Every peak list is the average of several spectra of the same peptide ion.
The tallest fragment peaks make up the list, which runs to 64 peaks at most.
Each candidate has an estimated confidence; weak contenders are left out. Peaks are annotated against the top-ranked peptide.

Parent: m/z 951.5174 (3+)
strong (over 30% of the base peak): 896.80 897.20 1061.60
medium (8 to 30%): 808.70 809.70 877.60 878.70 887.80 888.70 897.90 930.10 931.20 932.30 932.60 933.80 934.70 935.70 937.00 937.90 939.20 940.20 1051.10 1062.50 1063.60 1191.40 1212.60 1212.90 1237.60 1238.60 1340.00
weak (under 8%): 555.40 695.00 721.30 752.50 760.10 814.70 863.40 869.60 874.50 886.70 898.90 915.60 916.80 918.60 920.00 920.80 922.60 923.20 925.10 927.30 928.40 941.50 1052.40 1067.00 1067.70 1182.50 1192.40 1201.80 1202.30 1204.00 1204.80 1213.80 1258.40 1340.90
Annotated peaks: {"721.30": "y6", "1237.60": "y11", "896.80": "y16(2+)", "1051.10": "y19(2+) +PPD", "752.50": "b8", "1061.60": "b11 +PPD", "808.70": "b16(2+)", "1201.80": "b24(2+)", "1258.40": "b25(2+) +L", "1340.00": "b26(2+) +Y", "1062.50": "b11+i", "1238.60": "y11+i"}
Suggested sequence: AAVAVPSRPPDAVLRDTTSLNQAALYR, probability 90%
Elemental formula: C124H206N38O39
Theoretical neutral mass: 2851.5304 Da
Explained intensity: 33%
Residues the ladder does not order: A1-R8, P9-D11, A12-D16, T17-N21, Q22-A24

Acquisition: Organism(s): Rattus norvegicus. Dissociation method: CID. Fragments were measured at unit resolution, so match them within 0.5 m/z.